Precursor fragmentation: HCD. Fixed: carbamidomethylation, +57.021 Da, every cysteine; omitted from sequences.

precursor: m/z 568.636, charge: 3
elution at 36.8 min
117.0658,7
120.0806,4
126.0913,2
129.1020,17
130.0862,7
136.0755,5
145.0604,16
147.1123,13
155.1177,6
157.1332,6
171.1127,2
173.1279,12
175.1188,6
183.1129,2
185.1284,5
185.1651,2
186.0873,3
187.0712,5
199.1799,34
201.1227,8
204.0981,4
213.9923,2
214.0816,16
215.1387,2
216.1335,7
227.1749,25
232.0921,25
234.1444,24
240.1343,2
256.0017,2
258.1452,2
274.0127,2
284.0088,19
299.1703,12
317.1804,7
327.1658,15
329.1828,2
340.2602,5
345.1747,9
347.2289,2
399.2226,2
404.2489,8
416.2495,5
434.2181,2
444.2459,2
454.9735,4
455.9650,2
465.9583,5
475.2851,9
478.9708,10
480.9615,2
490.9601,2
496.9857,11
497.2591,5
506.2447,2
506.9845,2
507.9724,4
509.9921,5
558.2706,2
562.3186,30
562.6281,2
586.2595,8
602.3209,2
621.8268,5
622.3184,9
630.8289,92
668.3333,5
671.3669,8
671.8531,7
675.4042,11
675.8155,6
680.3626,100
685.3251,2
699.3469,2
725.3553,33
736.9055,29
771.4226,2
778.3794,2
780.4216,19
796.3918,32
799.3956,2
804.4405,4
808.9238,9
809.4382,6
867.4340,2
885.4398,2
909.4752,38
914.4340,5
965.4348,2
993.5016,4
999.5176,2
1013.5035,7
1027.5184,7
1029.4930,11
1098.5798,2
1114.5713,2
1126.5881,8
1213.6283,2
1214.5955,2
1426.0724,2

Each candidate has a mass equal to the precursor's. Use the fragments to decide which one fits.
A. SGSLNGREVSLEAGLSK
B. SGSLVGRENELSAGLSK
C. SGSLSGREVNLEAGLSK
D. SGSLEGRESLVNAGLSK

Choice B (SGSLVGRENELSAGLSK). Totals of matched b and y ions: 13 for A, 20 for B, 12 for C and 12 for D.

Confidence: almost certain
Fragment matches:
117.0658 a2
129.1020 y1-H2O
130.0862 y1-NH3
145.0604 b2
147.1123 y1
171.1127 int(GL)
173.1279 int(SL-CO)
183.1129 int(SL-H2O)
201.1227 int(SL)
204.0981 a3
214.0816 b3-H2O
216.1335 y2-H2O
232.0921 b3
234.1444 y2
240.1343 int(GSL-H2O)
258.1452 int(GSL)
317.1804 a4
327.1658 b4-H2O
329.1828 b7^2
345.1747 b4
347.2289 y3
404.2489 y4
416.2495 a5
444.2459 b5
475.2851 y5
506.2447 b10-H2O^2
562.3186 y6
562.6281 precursor-H2O^3
602.3209 y11^2
621.8268 y12-H2O^2
622.3184 y12-NH3^2
630.8289 y12^2
671.8531 y13-NH3^2
675.4042 y7
680.3626 y13^2
736.9055 y14^2
771.4226 y15-H2O^2
780.4216 y15^2
804.4405 y8
808.9238 y16^2
1029.4930 b10